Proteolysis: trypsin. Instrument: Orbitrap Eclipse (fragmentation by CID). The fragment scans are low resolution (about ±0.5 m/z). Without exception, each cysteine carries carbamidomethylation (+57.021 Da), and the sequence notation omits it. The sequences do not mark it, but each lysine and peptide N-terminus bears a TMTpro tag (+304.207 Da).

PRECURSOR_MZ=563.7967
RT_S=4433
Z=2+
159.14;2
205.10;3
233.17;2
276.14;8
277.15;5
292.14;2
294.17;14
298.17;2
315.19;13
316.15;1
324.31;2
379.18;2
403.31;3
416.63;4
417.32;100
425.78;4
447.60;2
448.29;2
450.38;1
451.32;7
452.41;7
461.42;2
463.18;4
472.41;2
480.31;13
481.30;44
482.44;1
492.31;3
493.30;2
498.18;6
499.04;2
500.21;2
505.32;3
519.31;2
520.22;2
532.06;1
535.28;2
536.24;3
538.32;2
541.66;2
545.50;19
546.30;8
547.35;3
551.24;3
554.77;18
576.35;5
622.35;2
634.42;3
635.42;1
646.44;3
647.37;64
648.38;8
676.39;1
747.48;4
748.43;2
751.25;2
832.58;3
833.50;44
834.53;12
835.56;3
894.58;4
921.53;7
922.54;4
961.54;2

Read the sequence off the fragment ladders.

The precursor appears at m/z 563.7967 with charge 2+; its neutral mass is 1125.579 Da.

y ladder, read from the C-terminal end, beginning with water plus a proton (19.018):
y2 294.17: +275.15 = a mass that would fit C(+57.02) + D, or F + Q, or M(+15.99) + Q
y3 480.31: +186.14 = W
y4 551.24: +70.93 = A
Step from the last y ion to MH+: 575.35 = a mass that would fit D + R, after taking off the terminal +304.21

b series, N-terminal end first, starting from the mass of a proton (1.007):
b2 505.32: +504.31 = a mass that would fit A + E, or L/I + S, or T + V, after taking off the terminal +304.21
b3 576.35: +71.03 = A
b4 647.37: +71.02 = A
b5 833.50: +186.13 = W
b6 961.54: +128.04 = Q
From the last b ion to the whole peptide (MH+, less water): 147.04 = F

From these steps alone: [gap 504.31]AAWQF.

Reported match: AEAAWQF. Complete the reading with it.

The gap of 504.31 is (tmtpro)-AE, calculated 504.287.
Total: 1125.578 Da calculated, 1125.579 Da from the precursor.

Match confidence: 99%
Peak assignments:
  159.14 imm(W)
  276.14 y2-H2O
  294.17 y2
  463.18 y3-NH3
  480.31 y3
  505.32 b2
  551.24 y4
  554.77 precursor-H2O^2
  576.35 b3
  647.37 b4
  648.38 b4 M+1
  833.50 b5
  834.53 b5 M+1
  961.54 b6